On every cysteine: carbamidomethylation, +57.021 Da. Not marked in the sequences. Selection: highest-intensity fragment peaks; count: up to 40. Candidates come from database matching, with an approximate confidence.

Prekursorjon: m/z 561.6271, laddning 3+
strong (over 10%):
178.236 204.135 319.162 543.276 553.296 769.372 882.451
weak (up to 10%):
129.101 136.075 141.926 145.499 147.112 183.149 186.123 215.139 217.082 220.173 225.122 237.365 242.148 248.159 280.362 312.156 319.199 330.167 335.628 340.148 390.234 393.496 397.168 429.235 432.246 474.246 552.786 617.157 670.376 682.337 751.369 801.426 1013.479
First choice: LDTVLQMLSEYAATK (very high)
Mods: none; Mass error: -0.1 ppm; Explained intensity: 39%; Cleavages seen: 11 of 14; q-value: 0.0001; Source protein: Piwi-like protein Siwi (LOC113497222, A0A7E5VWI4); Measured neutral mass: 1681.859 Da; Residues whose order the peaks leave open: L1-T3, L5-Q6
Peak labels:
y7: 769.372
y8: 882.451
y5: 553.296
b7: 801.426
y1: 147.112
y3: 319.199
y4: 390.234
y2: 248.159
b3: 330.167
y1-H2O: 129.101
y9: 1013.479
y7-H2O: 751.369
b4: 429.235
b6: 670.376
y6: 682.337
b3-H2O: 312.156
immonium Y: 136.075

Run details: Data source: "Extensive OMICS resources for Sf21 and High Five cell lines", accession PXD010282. Organisms in this study: Spodoptera frugiperda and Trichoplusia ni. Experimental condition: strain: High Five; material: cells; extract: tryptic peptides, high pH reversed-phase prefractionated; method: MaxQuant Andromeda peak list, HCD FTMS. The digest was prepared with trypsin. Charge deconvolution was applied to those fragments whose charge was readable.